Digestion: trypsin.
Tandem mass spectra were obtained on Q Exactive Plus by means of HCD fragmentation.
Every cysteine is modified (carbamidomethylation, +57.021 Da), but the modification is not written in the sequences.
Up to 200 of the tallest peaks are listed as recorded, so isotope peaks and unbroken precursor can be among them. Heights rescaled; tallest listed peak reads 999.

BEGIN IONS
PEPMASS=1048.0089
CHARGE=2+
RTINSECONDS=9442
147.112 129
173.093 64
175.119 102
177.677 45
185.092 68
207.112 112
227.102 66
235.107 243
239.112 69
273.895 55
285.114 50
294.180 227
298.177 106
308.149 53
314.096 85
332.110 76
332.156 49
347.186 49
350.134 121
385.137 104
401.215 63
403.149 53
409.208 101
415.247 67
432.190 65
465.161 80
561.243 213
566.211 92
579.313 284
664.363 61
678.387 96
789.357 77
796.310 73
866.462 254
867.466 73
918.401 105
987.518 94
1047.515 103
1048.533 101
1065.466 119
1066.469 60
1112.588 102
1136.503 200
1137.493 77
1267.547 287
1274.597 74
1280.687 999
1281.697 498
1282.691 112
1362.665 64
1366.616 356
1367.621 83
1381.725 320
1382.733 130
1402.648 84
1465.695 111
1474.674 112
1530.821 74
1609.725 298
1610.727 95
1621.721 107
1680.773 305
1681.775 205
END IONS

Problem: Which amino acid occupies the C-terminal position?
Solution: It is arginine (R).

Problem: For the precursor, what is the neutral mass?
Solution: First m/z − 1.00728, then × 2: 2094.003 Da.

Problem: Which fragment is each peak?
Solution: 175.12: y1 | 185.09: b2-H2O | 298.18: b3-H2O | 401.22: y3 | 561.24: y4 | 789.36: y6 | 918.40: y7 | 1065.47: y8 | 1066.47: y8 13C | 1136.50: y9 | 1267.55: y10 | 1366.62: y11 | 1367.62: y11 13C | 1465.70: y12 | 1609.73: y14 | 1610.73: y14 13C | 1680.77: y15 | 1681.78: y15 13C

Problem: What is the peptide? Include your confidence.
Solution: TTLVAGSVVMAFEEVCPER
Conf.: almost certain

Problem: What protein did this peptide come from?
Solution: AP-3 complex subunit beta-2 (Ap3b2, Q9JME5), residues 195 to 213.

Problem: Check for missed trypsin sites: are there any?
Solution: There are none.